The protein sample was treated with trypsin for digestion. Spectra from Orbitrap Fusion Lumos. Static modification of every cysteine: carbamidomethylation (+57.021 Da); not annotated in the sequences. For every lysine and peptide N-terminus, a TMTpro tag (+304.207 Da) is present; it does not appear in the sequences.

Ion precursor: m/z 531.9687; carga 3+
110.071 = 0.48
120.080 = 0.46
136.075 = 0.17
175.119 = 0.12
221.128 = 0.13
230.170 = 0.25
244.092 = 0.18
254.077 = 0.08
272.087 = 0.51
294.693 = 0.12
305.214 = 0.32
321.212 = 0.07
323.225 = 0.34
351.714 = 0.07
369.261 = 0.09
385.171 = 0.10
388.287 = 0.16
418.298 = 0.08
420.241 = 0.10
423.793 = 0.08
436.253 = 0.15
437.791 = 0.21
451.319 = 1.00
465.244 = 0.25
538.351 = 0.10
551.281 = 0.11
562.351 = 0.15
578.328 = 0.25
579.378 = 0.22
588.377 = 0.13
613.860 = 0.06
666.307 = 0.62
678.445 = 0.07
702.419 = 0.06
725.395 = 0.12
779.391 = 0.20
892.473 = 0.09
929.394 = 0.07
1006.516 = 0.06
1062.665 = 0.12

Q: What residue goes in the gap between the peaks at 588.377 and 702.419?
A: It works out to 114.042, which fits asparagine (N) (residue mass 114.043).

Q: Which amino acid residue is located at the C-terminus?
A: That is lysine (K).

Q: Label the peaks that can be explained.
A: 110.071 [immonium H]; 294.693 [y2++]; 305.214 [intact tag]; 351.714 [y3++]; 436.253 [b1]; 451.319 [y1]; 551.281 [b2]; 588.377 [y2]; 666.307 [b3]; 702.419 [y3]; 779.391 [b4]; 892.473 [b5]; 1006.516 [b6]

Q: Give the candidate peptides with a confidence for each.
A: MN[Deamidated]DILNHK
Match confidence: 0.99

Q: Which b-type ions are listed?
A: b1, b2, b3, b4, b5 and b6.